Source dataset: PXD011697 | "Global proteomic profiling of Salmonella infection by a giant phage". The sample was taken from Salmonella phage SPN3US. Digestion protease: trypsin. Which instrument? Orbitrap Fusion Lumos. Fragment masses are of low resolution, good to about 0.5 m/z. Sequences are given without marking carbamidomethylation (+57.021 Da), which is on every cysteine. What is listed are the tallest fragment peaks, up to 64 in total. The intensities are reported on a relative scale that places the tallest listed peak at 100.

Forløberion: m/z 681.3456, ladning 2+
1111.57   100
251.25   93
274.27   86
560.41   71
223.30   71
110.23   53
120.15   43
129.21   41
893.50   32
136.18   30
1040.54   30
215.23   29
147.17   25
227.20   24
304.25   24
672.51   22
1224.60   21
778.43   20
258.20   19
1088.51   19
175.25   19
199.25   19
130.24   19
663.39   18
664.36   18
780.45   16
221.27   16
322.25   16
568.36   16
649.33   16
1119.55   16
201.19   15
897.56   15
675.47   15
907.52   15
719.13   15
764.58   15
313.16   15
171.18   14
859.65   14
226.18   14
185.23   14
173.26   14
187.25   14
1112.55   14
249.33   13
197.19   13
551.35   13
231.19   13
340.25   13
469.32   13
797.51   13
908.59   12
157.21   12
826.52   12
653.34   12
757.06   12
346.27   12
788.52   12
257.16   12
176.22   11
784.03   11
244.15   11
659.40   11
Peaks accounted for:
| m/z | ion |
|---|---|
| 175.25 | y1 |
| 274.27 | y2 |
| 649.33 | y5 |
| 778.43 | y6 |
| 893.50 | y7 |
| 1040.54 | y8 |
| 1111.57 | y9 |
| 1224.60 | y10 |
| 251.25 | b2 |
| 322.25 | b3 |
| 469.32 | b4 |
| 826.52 | b7 |
| 1088.51 | b9 |
| 157.21 | y1-H2O |
| 257.16 | y2-NH3 |
| 304.25 | b3-H2O |
| 223.30 | a2 |
| 672.51 | p-H2O^2+ |
| 120.15 | immonium F |
| 1112.55 | y9 13C |
Peptide call: HLAFDELFDVR
Reliability: 99%
Modified residues: none; Intensity explained: 46%; Bonds covered: 9 of 10